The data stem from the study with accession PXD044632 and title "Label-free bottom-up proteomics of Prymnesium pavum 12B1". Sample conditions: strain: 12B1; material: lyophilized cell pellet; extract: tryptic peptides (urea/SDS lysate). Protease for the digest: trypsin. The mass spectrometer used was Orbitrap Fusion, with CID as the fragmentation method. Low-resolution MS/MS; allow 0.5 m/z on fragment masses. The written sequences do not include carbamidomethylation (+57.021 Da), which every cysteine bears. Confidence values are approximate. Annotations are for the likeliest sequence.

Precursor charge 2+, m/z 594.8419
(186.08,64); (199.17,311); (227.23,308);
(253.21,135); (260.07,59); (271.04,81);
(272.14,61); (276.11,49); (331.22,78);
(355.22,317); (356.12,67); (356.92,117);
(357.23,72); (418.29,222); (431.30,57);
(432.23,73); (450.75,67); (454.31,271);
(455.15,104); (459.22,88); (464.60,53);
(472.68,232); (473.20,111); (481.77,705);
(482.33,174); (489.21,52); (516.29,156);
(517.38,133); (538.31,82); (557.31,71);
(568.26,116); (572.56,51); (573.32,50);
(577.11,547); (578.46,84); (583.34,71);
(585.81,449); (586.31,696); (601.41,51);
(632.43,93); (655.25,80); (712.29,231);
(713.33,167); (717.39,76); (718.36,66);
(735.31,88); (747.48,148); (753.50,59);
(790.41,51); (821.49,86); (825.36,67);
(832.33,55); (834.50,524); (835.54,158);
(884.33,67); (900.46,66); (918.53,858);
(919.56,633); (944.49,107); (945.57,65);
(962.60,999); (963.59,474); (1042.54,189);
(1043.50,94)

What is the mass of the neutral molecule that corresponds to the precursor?
Neutral mass: 1187.669 Da; formula: (m/z − 1.00728) × 2.

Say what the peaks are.
  331.22 y3
  418.29 y4
  632.43 y6
  747.48 y7
  834.50 y8
  962.60 y9
  481.77 y9(2+)
  538.31 y10(2+)
  227.23 b2
  355.22 b3
  557.31 b5
  1042.54 b10
  944.49 y9-H2O
  753.50 b7-H2O
  199.17 a2
  586.31 precursor-H2O(2+)
  356.12 b3 13C
  835.54 y8 13C
  963.59 y9 13C
  1043.50 b10 13C

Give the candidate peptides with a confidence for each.
LIQSDTLSALK
Posterior probability: 99%